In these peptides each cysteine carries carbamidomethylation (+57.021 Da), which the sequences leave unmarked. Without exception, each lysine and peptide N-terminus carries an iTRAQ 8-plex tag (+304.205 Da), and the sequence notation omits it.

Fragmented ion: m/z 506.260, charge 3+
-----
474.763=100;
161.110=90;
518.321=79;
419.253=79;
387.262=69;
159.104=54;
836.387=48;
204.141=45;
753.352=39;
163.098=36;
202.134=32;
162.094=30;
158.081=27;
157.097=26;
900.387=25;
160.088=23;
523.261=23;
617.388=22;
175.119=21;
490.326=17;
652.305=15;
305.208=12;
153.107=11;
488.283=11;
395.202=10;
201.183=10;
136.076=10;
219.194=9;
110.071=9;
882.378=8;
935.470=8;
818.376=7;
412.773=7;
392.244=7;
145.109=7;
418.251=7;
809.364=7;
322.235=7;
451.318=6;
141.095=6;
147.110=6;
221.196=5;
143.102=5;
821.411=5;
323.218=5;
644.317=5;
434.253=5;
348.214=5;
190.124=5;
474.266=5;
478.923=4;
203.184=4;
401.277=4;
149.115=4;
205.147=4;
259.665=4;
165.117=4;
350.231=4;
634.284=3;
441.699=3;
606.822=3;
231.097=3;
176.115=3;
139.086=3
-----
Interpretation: NVVM(+15.99)TEQGYR
Probability: 0.99
Other contenders: none found
Chemical formula: C57[13C]7H105N18[15N]O21S | Calculated mass: 1515.7658 Da | Explained intensity: 35% | Backbone bonds with an ion: 8 of 9 | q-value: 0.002 | Stretches of unproven order: G8-Y9
Matched peaks:
175.119	y(1)+
395.202	y(3)+
523.261	y(4)+
652.305	y(5)+
753.352	y(6)+
900.387	y(7)+
419.253	b(1)+
518.321	b(2)+
617.388	b(3)+
634.284	y(5)-H2O+
836.387	y(7)-CH4SO+
882.378	y(7)-H2O+
441.699	y(7)-H2O++
490.326	a(2)+
136.076	imm Y

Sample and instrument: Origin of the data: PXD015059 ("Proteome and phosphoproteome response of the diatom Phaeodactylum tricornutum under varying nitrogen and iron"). Source organism: Phaeodactylum tricornutum. Experimental condition: material: cells. The digest was prepared with trypsin. MS used: LTQ Orbitrap Velos.